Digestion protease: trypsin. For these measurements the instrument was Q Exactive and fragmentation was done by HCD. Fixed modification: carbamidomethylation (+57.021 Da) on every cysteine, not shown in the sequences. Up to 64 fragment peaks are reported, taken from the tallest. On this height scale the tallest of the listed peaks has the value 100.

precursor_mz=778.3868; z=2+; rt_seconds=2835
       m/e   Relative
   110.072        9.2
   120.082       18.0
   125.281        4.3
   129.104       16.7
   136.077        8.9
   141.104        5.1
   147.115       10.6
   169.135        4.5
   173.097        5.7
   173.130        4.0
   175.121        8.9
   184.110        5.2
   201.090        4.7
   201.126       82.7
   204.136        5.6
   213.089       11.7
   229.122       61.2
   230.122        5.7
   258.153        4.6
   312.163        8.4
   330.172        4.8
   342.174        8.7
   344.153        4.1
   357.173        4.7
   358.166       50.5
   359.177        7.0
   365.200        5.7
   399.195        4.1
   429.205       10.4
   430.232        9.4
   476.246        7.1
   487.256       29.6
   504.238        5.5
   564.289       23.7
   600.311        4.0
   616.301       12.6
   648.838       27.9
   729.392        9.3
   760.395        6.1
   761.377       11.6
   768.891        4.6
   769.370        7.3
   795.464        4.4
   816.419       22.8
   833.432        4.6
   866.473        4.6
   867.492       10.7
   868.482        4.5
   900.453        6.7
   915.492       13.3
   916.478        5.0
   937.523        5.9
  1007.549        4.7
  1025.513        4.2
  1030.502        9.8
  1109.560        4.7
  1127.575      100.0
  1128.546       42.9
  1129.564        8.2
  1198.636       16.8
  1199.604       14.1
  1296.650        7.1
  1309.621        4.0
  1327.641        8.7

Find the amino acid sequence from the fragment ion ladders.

Converting the precursor at m/z 778.3868 (2+) to neutral mass gives 1554.759 Da.

Reading the y ions from the C-terminus, with water plus a proton (19.018) as the start:
y1 147.115: +128.097 = K
y2 204.136: +57.021 = G
y4 430.232: +226.096 = a gap that fits E + P (order open)
y5 487.256: +57.024 = G
y6 616.301: +129.045 = E
y7 729.392: +113.091 = L/I
y8 816.419: +87.027 = S
y9 915.492: +99.073 = V
y10 1030.502: +115.010 = D
y? 1327.641: +297.139 = unidentified residues
Between the last y ion and the whole peptide (MH+): 228.13 = a gap that fits D + L/I, or E + V (order open)

For the b series, read from the N-terminus and start from a proton (1.007):
b2 229.122: +228.115 = a gap that fits D + L/I, or E + V (order open)
b3 358.166: +129.044 = E
b4 429.205: +71.039 = A

b 429.205 plus y 1030.502 differs from the neutral mass plus two protons by 97.07 = P

Partial sequence: [228.115]EAPDVSLEG[226.096]GK. L = Leu or Ile.

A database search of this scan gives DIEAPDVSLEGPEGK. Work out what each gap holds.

The gap of 228.115 is DI, calculated 228.111.
The gap of 226.096 is PE, calculated 226.095.
Calculated mass 1554.741 Da; observed 1554.759 Da.

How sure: 0.99
What each peak is:
  147.115 y1
  204.136 y2
  430.232 y4
  487.256 y5
  616.301 y6
  729.392 y7
  365.200 y7^2
  816.419 y8
  915.492 y9
  1030.502 y10
  1127.575 y11
  564.289 y11^2
  1327.641 y13
  229.122 b2
  358.166 b3
  429.205 b4
  129.104 y1-18
  1109.560 y11-18
  1309.621 y13-18
  201.126 a2
  330.172 a3
  769.370 precursor-18^2
  201.090 internal EA
  213.089 internal PD
  399.195 internal PDVS